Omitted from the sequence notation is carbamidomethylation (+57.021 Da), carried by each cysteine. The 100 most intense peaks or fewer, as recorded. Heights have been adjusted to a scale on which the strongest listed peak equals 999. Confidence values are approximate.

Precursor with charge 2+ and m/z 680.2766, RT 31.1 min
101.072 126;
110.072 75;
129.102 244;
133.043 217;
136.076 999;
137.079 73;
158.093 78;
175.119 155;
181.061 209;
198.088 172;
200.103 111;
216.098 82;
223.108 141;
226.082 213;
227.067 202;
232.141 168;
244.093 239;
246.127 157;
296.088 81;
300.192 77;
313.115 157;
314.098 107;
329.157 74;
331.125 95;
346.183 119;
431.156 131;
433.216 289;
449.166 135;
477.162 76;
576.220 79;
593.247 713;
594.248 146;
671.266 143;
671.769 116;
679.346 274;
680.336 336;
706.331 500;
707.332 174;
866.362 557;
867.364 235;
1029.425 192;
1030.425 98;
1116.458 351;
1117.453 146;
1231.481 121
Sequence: QDSYCLCSNGR
Probability: 99%
Theoretical neutral mass: 1358.5343 Da
Matched intensity: 77%
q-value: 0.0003
From protein: Alpha-2-macroglobulin (A2M, F6QAD8)
Species: Equus caballus
Observed mass: 1358.539 Da
Stretches of unproven order: none
Fragment matches: y1 175.119, y2 232.141, y3 346.183, y4 433.216, y5 593.247, y6 706.331, y7 866.362, y8 1029.425, y9 1116.458, y10 1231.481, b2 244.093, b3 331.125, y1-17 158.093, y3-17 329.157, y5-17 576.220, b2-18 226.082, b2-17 227.067, b3-18 313.115, b3-17 314.098, b4-17 477.162, a1 101.072, a2 216.098, precursor-18^2+ 671.266, imm(C(cam)) 133.043, imm(Y) 136.076, imm(Y) iso1 137.079, y5 iso1 594.248, precursor-18^2+ iso1 671.769, y6 iso1 707.332, y7 iso1 867.364, y8 iso1 1030.425, y9 iso1 1117.453

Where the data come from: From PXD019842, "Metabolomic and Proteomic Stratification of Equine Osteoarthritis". Sample source (organism): Equus caballus. Sample conditions: material: synovial fluid; extract: ProteoMiner depleted. The proteins had been digested by trypsin. The experiment used Q Exactive as its mass spectrometer.